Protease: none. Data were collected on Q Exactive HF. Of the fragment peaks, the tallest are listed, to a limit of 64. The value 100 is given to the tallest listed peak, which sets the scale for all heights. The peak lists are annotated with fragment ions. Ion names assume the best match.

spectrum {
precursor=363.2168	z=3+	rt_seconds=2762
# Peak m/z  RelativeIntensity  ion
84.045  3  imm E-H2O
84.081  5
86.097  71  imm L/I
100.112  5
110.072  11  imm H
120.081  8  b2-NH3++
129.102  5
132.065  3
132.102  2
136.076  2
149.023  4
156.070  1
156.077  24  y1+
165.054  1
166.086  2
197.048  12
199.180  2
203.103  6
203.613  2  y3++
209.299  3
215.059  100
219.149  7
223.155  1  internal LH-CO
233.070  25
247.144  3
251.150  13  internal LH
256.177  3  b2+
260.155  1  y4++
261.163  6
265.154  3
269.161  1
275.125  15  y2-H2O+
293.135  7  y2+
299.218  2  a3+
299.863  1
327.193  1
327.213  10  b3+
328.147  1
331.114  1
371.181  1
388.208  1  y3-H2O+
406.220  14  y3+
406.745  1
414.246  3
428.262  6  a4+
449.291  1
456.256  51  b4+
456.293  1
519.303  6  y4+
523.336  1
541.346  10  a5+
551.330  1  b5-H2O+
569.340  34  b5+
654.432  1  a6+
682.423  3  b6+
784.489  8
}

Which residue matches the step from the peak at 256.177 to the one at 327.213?
The gap comes to 71.036. The residue that fits is alanine (A), residue mass 71.037.

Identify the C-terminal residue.
H, that is, histidine.

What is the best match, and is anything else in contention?
- RVAELILHH (confidence 0.99)

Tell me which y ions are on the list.
y1, y2, y3 and y4.

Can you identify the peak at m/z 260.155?
The ion y4++ accounts for m/z 260.155: the last 4 residues (ILHH), charge 2+.

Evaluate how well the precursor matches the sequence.
Taking 363.2172 as the calculated m/z, the error equals -1.1 ppm.

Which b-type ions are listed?
b2, b3, b4, b5 and b6.